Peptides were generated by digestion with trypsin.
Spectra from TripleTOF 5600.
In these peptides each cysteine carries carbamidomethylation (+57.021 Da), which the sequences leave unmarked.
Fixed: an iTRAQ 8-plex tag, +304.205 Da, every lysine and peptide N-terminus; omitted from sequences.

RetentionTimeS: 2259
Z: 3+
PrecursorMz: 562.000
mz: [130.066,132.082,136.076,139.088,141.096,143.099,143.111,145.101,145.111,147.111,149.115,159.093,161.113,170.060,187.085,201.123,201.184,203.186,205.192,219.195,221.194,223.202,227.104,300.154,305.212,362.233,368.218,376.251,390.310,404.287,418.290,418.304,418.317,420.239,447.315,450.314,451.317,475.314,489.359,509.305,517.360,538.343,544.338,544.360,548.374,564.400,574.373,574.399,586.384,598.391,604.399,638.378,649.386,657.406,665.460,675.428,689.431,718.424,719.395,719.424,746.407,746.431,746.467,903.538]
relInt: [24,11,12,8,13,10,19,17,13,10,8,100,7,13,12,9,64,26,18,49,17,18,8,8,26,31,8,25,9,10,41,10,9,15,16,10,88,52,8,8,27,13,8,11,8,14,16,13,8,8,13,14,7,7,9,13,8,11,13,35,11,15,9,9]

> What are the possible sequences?
LVSDWNTLK, firm

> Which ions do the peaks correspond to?
W immonium (159.09) | intact tag (305.21) | b1 (418.29) | y1 (451.32) | b2 (517.36) | y2 (564.40) | b3-H2O (586.38) | b3 (604.40) | y3 (665.46) | b4 (719.42)

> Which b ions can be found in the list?
b1, b2, b3 and b4.